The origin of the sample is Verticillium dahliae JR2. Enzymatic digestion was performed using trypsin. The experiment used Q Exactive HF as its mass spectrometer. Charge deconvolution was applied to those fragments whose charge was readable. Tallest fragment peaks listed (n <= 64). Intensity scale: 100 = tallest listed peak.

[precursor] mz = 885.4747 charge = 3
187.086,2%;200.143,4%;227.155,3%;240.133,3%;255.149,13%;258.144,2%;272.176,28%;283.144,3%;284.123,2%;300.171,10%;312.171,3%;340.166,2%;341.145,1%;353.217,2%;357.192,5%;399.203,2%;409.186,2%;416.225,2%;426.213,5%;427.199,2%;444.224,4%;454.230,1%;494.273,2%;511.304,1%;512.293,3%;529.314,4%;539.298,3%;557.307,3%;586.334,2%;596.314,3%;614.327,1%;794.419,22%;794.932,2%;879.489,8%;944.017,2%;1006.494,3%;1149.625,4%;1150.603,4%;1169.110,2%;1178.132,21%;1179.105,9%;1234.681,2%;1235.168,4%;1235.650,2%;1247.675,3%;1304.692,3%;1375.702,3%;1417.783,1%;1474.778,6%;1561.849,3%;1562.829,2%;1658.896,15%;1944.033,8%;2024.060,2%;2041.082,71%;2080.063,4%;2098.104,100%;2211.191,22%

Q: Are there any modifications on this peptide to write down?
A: No reportable modification.

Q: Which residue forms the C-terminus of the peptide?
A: That is arginine (R).

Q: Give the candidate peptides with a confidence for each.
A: WLGSLGPGEVAIVNVRPDGYVGSVGR
Confidence in the match: 99%

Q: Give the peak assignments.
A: y8 794.419 | y10 1006.494 | y13 1375.702 | y14 1474.778 | y16 1658.896 | y17^2 879.489 | y18^2 944.017 | y19 1944.033 | y20 2041.082 | y21 2098.104 | y22 2211.191 | y23^2 1149.625 | y24^2 1178.132 | y25^2 1234.681 | b2 300.171 | b3 357.192 | b4 444.224 | b5 557.307 | b6 614.327 | y20-NH3 2024.060 | y24-H2O^2 1169.110 | b4-H2O 426.213 | b5-H2O 539.298 | b6-H2O 596.314 | a2 272.176 | a5 529.314 | a6 586.334 | int. LGS-H2O 240.133 | int. LGS 258.144 | int. PGE 284.123 | int. GPGE 341.145 | int. PGEVA 454.230

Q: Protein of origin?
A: Phenol 2-monooxygenase (BJF96_g2031, A0AA44WNP4), residues 600 to 625 (not unique: other genes encoding it, 1).

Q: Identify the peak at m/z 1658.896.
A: The peak at m/z 1658.896 is the ion y16, which here means the last 16 residues (AIVNVRPDGYVGSVGR), charge 1+.

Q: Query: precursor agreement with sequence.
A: Expected m/z 885.4732; deviation +1.7 ppm.

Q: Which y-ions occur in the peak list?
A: y8, y10, y13, y14, y16, y17, y18, y19, y20, y21, y22, y23, y24 and y25.